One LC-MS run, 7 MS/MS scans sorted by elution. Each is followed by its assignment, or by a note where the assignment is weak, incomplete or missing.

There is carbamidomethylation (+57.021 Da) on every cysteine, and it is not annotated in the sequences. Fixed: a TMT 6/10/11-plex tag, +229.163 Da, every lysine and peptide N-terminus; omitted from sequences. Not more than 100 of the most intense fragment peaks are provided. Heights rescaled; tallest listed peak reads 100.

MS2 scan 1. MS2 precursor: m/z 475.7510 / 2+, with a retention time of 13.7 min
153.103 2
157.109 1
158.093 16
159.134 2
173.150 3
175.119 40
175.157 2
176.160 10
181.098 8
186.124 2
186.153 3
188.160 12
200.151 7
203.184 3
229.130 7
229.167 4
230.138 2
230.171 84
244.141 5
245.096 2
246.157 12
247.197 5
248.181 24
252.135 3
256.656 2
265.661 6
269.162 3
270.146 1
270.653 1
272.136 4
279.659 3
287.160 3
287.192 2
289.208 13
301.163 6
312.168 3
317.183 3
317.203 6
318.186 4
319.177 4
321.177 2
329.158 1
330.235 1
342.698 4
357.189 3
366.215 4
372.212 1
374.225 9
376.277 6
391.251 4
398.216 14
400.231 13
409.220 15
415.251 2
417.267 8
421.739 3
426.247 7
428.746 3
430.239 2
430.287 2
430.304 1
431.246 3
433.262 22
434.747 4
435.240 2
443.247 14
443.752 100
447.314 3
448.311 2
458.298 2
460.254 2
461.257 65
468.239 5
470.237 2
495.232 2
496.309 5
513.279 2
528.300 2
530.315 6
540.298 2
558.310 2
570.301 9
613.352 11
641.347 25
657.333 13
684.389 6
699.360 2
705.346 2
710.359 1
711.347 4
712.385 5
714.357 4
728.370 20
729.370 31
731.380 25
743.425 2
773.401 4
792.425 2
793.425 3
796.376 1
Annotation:
m/z 175.119: y1
m/z 246.157: y2
m/z 317.203: b1
m/z 374.225: b2
m/z 461.257: b3
m/z 558.310: b4
m/z 705.346: b5
m/z 157.109: y1-H2O
m/z 158.093: y1-NH3
m/z 229.130: y2-NH3
m/z 426.247: y4-CH4SO
m/z 513.279: y5-CH4SO
m/z 570.301: y6-CH4SO
m/z 443.247: b3-H2O
m/z 540.298: b4-H2O
m/z 641.347: b5-CH4SO
m/z 712.385: b6-CH4SO
m/z 289.208: a1
m/z 433.262: a3
m/z 530.315: a4
m/z 443.752: prec-CH4SO^2
m/z 230.171: whole tag
Likeliest peptide: SGSPM[+15.9949]AR
P(correct): 99%
Matched intensity: 54% | Bond coverage: 6 of 6 | Protein match: Myelin basic protein (Mbp, P04370) | Neutral mass: 949.487 Da

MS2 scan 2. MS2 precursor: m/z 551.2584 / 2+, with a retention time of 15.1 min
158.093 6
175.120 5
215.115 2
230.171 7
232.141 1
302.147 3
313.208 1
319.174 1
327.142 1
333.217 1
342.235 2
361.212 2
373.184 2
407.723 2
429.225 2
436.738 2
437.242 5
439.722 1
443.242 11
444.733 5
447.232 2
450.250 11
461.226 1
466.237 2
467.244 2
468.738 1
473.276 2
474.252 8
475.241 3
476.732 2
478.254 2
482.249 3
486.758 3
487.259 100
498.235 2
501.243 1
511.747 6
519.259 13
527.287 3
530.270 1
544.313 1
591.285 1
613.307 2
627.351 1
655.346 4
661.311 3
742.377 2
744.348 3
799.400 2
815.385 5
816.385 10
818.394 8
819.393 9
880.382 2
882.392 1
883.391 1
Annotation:
m/z 175.120: y1
m/z 232.141: y2
m/z 319.174: y3
m/z 447.232: y4
m/z 361.212: b1
m/z 158.093: y1-NH3
m/z 215.115: y2-NH3
m/z 302.147: y3-NH3
m/z 429.225: y4-H2O
m/z 530.270: y5-CH4SO
m/z 591.285: b3-CH4SO
m/z 333.217: a1
m/z 519.259: prec-CH4SO^2
m/z 230.171: whole tag
Likeliest peptide: MM[+15.9949]M[+15.9949]QSGR
P(correct): 75%
Next best: M[+15.9949]M[+15.9949]MQSGR - 5%; M[+15.9949]MM[+15.9949]QSGR - 5%
Neutral mass: 1100.502 Da

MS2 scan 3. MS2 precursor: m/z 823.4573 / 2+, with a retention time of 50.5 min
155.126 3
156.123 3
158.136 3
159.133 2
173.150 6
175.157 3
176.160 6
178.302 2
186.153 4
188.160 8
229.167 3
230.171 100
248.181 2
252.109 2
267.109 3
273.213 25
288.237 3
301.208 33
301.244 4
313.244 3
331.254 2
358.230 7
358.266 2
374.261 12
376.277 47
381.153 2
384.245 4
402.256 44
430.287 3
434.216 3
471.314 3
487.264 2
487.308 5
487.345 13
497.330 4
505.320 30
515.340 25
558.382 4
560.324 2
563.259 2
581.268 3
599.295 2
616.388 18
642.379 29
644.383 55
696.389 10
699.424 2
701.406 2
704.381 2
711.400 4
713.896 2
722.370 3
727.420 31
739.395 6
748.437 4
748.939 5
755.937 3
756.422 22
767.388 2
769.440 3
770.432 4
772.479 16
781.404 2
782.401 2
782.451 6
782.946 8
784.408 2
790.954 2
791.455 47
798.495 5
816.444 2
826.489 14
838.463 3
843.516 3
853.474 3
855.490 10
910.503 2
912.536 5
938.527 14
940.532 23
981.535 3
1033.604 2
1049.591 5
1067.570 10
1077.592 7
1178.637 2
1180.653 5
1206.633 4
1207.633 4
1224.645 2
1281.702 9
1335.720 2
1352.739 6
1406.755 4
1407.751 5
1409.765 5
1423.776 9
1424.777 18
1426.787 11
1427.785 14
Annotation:
m/z 376.277: y1
m/z 505.320: y2
m/z 642.379: y3
m/z 756.422: y4
m/z 855.490: y5
m/z 301.208: b1
m/z 402.256: b2
m/z 515.340: b3
m/z 644.383: b4
m/z 358.266: y1-H2O
m/z 487.308: y2-H2O
m/z 739.395: y4-NH3
m/z 838.463: y5-NH3
m/z 938.527: y6-CH4SO
m/z 1067.570: y7-CH4SO
m/z 1180.653: y8-CH4SO
m/z 1281.702: y9-CH4SO
m/z 384.245: b2-H2O
m/z 497.330: b3-H2O
m/z 727.420: b5-CH4SO
m/z 826.489: b6-CH4SO
m/z 940.532: b7-CH4SO
m/z 1077.592: b8-CH4SO
m/z 1206.633: b9-CH4SO
m/z 273.213: a1
m/z 374.261: a2
m/z 487.345: a3
m/z 616.388: a4
m/z 791.455: prec-CH4SO^2
m/z 381.153: internal-NHE
m/z 230.171: whole tag
m/z 1207.633: b9-CH4SO 13C
Likeliest peptide: ATLEM[+15.9949]VNHEK
P(correct): 99%
Matched intensity: 70% | Bond coverage: 9 of 9 | Protein match: Neurofilament medium polypeptide (Nefm, P08553) | Neutral mass: 1644.900 Da

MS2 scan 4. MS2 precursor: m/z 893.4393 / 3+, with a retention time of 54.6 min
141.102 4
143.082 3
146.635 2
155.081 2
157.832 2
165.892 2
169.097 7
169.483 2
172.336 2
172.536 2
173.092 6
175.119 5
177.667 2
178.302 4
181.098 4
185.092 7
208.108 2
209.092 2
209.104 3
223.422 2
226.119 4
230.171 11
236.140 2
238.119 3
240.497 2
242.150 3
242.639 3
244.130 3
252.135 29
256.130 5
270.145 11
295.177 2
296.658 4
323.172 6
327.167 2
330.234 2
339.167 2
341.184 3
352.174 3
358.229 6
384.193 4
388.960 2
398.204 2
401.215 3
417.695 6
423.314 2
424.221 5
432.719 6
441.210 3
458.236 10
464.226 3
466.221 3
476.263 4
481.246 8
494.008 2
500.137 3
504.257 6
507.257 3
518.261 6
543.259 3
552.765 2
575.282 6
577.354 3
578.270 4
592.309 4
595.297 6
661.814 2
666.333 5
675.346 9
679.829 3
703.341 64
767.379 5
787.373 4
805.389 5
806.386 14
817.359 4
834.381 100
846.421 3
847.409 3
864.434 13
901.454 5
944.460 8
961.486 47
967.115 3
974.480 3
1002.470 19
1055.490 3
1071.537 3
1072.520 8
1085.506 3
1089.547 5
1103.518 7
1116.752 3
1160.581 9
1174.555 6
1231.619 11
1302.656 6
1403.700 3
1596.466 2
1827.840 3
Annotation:
m/z 175.119: y1
m/z 401.215: y3
m/z 458.236: y4
m/z 595.297: y5
m/z 666.333: y6
m/z 767.379: y7
m/z 384.193: y7^2
m/z 864.434: y8
m/z 432.719: y8^2
m/z 961.486: y9
m/z 481.246: y9^2
m/z 1089.547: y10
m/z 1160.581: y11
m/z 1231.619: y12
m/z 1302.656: y13
m/z 1403.700: y14
m/z 358.229: b1
m/z 518.261: b2
m/z 575.282: b3
m/z 703.341: b4
m/z 834.381: b5
m/z 1002.470: b7
m/z 1103.518: b8
m/z 1174.555: b9
m/z 441.210: y4-NH3
m/z 578.270: y5-NH3
m/z 846.421: y8-H2O
m/z 847.409: y8-NH3
m/z 944.460: y9-NH3
m/z 1071.537: y10-H2O
m/z 1072.520: y10-NH3
m/z 817.359: b5-NH3
m/z 1085.506: b8-H2O
m/z 330.234: a1
m/z 675.346: a4
m/z 806.386: a5
m/z 974.480: a7
m/z 141.102: internal-PA-CO
m/z 143.082: internal-AA
m/z 155.081: internal-GP
m/z 169.097: internal-PA
m/z 173.092: internal-AT
m/z 209.104: internal-AH
m/z 226.119: internal-QP
m/z 244.130: internal-ATA
m/z 252.135: internal-PAT-H2O
m/z 270.145: internal-PAT
m/z 323.172: internal-QPP
m/z 341.184: internal-PATA
m/z 424.221: internal-QPPT
m/z 464.226: internal-PTAHG
m/z 504.257: internal-PPTAH
m/z 230.171: whole tag
Likeliest peptide: QCGQMPATATTAAAQPPTAHGPER
P(correct): 99%
Matched intensity: 79% | Bond coverage: 21 of 23 | Protein match: BAG family molecular chaperone regulator 3 (Bag3, Q9JLV1) | Neutral mass: 2677.296 Da

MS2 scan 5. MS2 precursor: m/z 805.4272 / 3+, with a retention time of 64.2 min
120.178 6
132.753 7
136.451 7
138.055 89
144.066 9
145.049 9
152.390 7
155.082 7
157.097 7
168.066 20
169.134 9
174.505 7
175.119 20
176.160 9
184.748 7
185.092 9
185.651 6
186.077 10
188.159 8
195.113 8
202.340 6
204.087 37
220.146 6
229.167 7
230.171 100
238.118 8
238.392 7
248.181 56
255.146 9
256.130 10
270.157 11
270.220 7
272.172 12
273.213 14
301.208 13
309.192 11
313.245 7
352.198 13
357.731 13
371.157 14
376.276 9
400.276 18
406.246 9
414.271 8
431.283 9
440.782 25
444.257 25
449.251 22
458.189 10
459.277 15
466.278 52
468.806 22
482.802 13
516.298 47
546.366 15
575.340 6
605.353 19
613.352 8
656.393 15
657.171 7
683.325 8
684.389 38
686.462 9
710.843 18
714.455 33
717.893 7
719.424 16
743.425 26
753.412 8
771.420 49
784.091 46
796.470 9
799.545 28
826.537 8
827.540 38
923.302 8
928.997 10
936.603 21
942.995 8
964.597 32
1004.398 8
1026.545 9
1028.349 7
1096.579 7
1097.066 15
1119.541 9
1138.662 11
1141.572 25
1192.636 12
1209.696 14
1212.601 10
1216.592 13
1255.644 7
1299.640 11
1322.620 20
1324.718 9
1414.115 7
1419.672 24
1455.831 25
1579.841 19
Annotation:
m/z 175.119: y1
m/z 272.172: y2
m/z 466.278: y4
m/z 301.208: b1
m/z 459.277: b3
m/z 516.298: b4
m/z 613.352: b5
m/z 684.389: b6
m/z 771.420: b7
m/z 1026.545: b10
m/z 1141.572: b11
m/z 1212.601: b12
m/z 255.146: y2-NH3
m/z 352.198: y3-NH3
m/z 449.251: y4-NH3
m/z 1138.662: y8-CH4SO
m/z 1209.696: y9-CH4SO
m/z 1324.718: y10-CH4SO
m/z 1579.841: y13-CH4SO
m/z 753.412: b7-H2O
m/z 273.213: a1
m/z 431.283: a3
m/z 656.393: a6
m/z 743.425: a7
m/z 784.091: prec-CH4SO^3
m/z 238.118: internal-TGP-H2O
m/z 256.130: internal-TGP
m/z 371.157: internal-PSAD
m/z 230.171: whole tag
Likeliest peptide: AGTGPASPSADAM[+15.9949]TMKPPPR
P(correct): 60%
Next best: AGTGPASPSADAMTM[+15.9949]KPPPR - 40%
Protein match: Contactin-2 (Cntn2, Q61330) | Neutral mass: 2413.260 Da

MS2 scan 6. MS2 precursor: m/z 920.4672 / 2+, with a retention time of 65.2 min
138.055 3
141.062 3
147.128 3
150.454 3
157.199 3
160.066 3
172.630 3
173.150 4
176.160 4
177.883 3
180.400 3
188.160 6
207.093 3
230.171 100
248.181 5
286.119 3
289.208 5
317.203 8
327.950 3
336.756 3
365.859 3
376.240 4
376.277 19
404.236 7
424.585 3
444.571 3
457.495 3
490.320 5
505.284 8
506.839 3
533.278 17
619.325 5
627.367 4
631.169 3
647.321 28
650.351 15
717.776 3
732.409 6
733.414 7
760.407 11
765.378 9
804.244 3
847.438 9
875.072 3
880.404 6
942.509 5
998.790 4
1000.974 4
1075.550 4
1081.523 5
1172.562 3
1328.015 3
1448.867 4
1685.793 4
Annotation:
m/z 376.277: y1
m/z 490.320: y2
m/z 650.351: y3
m/z 765.378: y4
m/z 880.404: y5
m/z 317.203: b1
m/z 404.236: b2
m/z 533.278: b3
m/z 647.321: b4
m/z 760.407: b5
m/z 847.438: b6
m/z 1075.550: b8
m/z 942.509: b7-H2O
m/z 1172.562: b9-H2O
m/z 289.208: a1
m/z 376.240: a2
m/z 505.284: a3
m/z 619.325: a4
m/z 732.409: a5
m/z 230.171: whole tag
Likeliest peptide: SSENLSLDDCNK
P(correct): 99%
Matched intensity: 69% | Bond coverage: 11 of 11 | Protein match: MAP7 domain-containing protein 2 (Map7d2, A2AG50) | Neutral mass: 1838.920 Da

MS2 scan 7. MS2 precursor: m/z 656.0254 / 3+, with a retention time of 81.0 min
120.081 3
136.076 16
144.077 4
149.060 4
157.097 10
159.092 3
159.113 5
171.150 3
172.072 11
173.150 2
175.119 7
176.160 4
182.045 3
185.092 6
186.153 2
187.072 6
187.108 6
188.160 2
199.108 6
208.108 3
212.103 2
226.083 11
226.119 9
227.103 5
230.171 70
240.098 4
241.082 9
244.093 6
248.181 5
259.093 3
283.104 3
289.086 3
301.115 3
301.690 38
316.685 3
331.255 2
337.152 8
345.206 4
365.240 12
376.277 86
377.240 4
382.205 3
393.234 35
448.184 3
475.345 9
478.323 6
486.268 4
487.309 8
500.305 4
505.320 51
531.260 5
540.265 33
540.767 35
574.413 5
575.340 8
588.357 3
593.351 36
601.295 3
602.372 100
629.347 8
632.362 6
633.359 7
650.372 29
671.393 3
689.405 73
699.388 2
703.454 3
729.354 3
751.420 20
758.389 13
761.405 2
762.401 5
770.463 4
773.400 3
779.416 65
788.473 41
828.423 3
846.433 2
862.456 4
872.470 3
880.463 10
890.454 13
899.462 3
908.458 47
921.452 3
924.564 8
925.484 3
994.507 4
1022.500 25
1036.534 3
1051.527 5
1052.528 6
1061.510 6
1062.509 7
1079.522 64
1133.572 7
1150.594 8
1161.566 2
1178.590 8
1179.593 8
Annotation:
m/z 376.277: y1
m/z 505.320: y2
m/z 602.372: y3
m/z 301.690: y3^2
m/z 689.405: y4
m/z 345.206: y4^2
m/z 788.473: y5
m/z 393.234: b1
m/z 593.351: b3
m/z 650.372: b4
m/z 779.416: b5
m/z 908.458: b6
m/z 1022.500: b7
m/z 1079.522: b8
m/z 1178.590: b9
m/z 487.309: y2-H2O
m/z 671.393: y4-H2O
m/z 770.463: y5-H2O
m/z 575.340: b3-H2O
m/z 632.362: b4-H2O
m/z 761.405: b5-H2O
m/z 890.454: b6-H2O
m/z 1061.510: b8-H2O
m/z 1161.566: b9-NH3
m/z 365.240: a1
m/z 478.323: a2
m/z 751.420: a5
m/z 880.463: a6
m/z 994.507: a7
m/z 1051.527: a8
m/z 1150.594: a9
m/z 144.077: internal-NG-CO
m/z 157.097: internal-GV
m/z 159.113: internal-VS-CO
m/z 172.072: internal-NG
m/z 185.092: internal-SP
m/z 187.072: internal-GE
m/z 187.108: internal-VS
m/z 199.108: internal-PE-CO
m/z 226.083: internal-EN-H2O
m/z 227.103: internal-PE
m/z 241.082: internal-EE-H2O
m/z 244.093: internal-EN
m/z 259.093: internal-EE
m/z 283.104: internal-ENG-H2O
m/z 301.115: internal-ENG
m/z 136.076: Y immonium
m/z 230.171: whole tag
m/z 1052.528: a8 13C
m/z 1062.509: b8-H2O 13C
m/z 1179.593: b9 13C
Likeliest peptide: YLSGEENGVVSPEK
P(correct): 99%
Matched intensity: 79% | Bond coverage: 12 of 13 | Neutral mass: 1965.054 Da

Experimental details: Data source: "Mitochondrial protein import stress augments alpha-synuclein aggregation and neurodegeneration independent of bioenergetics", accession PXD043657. The sample derives from Mus musculus. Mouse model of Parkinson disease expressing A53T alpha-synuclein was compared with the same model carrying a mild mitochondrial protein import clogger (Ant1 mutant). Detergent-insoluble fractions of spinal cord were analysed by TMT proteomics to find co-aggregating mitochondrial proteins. Experimental condition: material: spinal cord, Triton X-100 insoluble fraction; extract: 0.5% Triton X-100 insoluble fraction. Enzymatic digestion was performed using trypsin. The spectra were recorded on Orbitrap Fusion Lumos.